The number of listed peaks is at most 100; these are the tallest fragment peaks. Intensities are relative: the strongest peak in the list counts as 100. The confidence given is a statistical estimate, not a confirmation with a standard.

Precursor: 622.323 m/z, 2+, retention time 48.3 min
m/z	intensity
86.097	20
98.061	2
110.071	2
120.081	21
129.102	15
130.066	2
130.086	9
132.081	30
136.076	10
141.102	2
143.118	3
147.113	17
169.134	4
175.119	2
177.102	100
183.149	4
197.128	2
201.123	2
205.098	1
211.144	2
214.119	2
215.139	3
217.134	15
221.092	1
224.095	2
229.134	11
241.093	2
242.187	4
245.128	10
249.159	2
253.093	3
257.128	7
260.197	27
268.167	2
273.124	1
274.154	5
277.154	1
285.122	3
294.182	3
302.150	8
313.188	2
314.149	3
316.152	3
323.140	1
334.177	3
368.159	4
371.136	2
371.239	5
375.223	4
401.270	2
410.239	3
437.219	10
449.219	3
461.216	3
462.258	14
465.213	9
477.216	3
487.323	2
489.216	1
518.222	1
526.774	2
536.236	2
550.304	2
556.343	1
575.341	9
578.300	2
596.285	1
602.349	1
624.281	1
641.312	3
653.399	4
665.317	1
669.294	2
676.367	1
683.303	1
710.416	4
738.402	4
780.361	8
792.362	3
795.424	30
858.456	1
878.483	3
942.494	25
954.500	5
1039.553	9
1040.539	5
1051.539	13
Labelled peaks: y1 +K at 147.113, y2 +L at 260.197, y3 +D at 375.223, y4 +S at 462.258, y5 +I at 575.341, y6 +Y at 738.402, y7 +G at 795.424, y8 +F at 942.494, y9 +P at 1039.553, b1 +[Carbamidomethyl]-F at 205.098, b2 +P at 302.150, b3 +F at 449.219, y1-H2O at 129.102, y1-NH3 at 130.086, y2-H2O at 242.187, a1 at 177.102, a2 at 274.154, internal-IS at 201.123, internal-PF-CO at 217.134, internal-GY at 221.092, internal-PF at 245.128, internal-YI-CO at 249.159, internal-YI at 277.154, internal-ISD at 316.152, internal-GYI at 334.177, internal-FGY at 368.159, internal-PFGY at 465.213, internal-PFGYI at 578.300, immonium L/I at 86.097, immonium F at 120.081, immonium Y at 136.076
Best match: [Carbamidomethyl]-FPFGYISDLK
Chance of being right: 85%
Next best: n/a
Mods: carbamidomethylation on the N-terminus; Elemental formula: C61H86N12O16; Calculated mass: 1242.6285 Da; Explained intensity: 66%; Bonds covered: 9 of 9; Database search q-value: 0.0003; Neutral mass: 1242.631 Da

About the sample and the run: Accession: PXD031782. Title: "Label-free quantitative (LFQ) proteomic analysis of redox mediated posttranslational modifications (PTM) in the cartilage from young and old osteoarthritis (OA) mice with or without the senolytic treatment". The origin of the sample is Mus musculus. Recorded for this sample: strain: C57BL/6; material: knee joint cartilage; health: osteoarthritis (anterior cruciate ligament transection). Protein digestion was performed with trypsin. MS instrument: Q Exactive HF.